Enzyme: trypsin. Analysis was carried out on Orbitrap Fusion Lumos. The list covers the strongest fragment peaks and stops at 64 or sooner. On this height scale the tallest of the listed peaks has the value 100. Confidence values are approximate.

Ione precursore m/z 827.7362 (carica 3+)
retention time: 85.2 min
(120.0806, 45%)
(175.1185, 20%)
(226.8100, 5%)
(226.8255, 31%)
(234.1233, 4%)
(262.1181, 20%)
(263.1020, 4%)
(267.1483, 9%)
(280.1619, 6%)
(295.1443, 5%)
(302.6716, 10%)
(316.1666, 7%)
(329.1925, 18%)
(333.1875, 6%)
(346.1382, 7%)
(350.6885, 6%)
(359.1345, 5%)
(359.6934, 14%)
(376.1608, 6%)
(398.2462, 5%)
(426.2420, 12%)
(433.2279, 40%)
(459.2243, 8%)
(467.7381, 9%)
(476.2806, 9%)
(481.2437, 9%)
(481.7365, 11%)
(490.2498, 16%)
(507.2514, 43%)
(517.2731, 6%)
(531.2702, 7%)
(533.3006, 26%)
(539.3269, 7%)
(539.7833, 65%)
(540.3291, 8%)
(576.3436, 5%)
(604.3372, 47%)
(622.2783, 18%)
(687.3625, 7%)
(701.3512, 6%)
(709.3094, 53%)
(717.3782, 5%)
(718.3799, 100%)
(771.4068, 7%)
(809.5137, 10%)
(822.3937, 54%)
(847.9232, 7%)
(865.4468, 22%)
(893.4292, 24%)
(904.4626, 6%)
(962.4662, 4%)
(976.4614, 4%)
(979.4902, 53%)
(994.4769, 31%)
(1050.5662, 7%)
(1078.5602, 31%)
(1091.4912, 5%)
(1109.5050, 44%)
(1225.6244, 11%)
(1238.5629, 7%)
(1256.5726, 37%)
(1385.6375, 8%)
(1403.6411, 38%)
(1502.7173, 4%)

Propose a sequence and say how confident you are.
[TMTpro]-GNGANFNVFFDTALSDSSSAR
Match probability: 0.99
Close rivals: n/a

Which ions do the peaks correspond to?
Imm-F (120.0806), y1 (175.1185), int NF-CO (234.1233), int NF (262.1181), int FD (263.1020), int FF-CO (267.1483), int FF (295.1443), y3 (333.1875), int NFN (376.1608), b2 (476.2806), y5 (507.2514), b3 (533.3006), a4 (576.3436), b4 (604.3372), y6 (622.2783), b5-NH3 (701.3512), y7 (709.3094), b5 (718.3799), y8 (822.3937), b6 (865.4468), y9 (893.4292), b7-NH3 (962.4662), y10-H2O (976.4614), b7 (979.4902), y10 (994.4769), a8 (1050.5662), b8 (1078.5602), y11-H2O (1091.4912), y11 (1109.5050), b9 (1225.6244), y12-H2O (1238.5629), y12 (1256.5726), y13-H2O (1385.6375), y13 (1403.6411), y14 (1502.7173)

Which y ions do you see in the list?
y1, y3, y5, y6, y7, y8, y9, y10, y11, y12, y13 and y14.

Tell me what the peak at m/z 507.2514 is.
The identity of the m/z 507.2514 peak is y5: the last 5 residues (SSSAR), charge 1+.

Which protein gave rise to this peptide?
Transporter (Bd1738, Q6MM98), residues 48 to 68.

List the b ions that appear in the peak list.
b2, b3, b4, b5, b6, b7, b8 and b9.